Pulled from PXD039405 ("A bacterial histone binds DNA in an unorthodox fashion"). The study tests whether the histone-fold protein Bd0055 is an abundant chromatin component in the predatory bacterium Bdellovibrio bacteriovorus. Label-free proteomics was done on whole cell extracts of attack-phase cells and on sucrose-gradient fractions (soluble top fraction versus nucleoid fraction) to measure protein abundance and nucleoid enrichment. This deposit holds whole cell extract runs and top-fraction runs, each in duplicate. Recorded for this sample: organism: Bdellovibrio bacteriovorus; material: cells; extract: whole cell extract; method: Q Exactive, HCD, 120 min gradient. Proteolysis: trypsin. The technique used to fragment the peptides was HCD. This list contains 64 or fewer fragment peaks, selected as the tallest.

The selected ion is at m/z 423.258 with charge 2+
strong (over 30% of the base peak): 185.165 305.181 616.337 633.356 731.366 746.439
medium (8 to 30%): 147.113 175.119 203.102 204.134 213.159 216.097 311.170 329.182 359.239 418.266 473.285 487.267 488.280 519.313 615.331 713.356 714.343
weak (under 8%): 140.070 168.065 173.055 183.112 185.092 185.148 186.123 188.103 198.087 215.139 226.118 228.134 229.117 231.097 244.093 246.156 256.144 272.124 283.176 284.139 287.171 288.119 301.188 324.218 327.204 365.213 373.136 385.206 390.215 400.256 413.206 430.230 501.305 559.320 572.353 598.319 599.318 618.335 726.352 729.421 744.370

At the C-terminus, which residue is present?
The residue is lysine (K).

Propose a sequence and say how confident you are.
VLNTLTGK - 99%

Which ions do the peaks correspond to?
147.113 [y1]; 185.165 [a2]; 186.123 [y2-H2O]; 188.103 [int(NT-CO)]; 198.087 [int(NT-H2O)]; 204.134 [y2]; 213.159 [b2]; 215.139 [int(TL)]; 216.097 [int(NT)]; 228.134 [int(LN)]; 287.171 [y3-H2O]; 305.181 [y3]; 311.170 [int(LNT-H2O)]; 327.204 [b3]; 329.182 [int(LNT)]; 365.213 [y7-NH3^2]; 400.256 [y4-H2O]; 418.266 [y4]; 430.230 [int(NTLT)]; 501.305 [y5-H2O]; 519.313 [y5]; 633.356 [y6]; 746.439 [y7]
Probably co-isolated: TEGAPWGK/2 at m/z 423.21, with 231.097 [b2]; 288.119 [b3]; 390.215 [y3]; 487.267 [y4]; 744.370 [y7]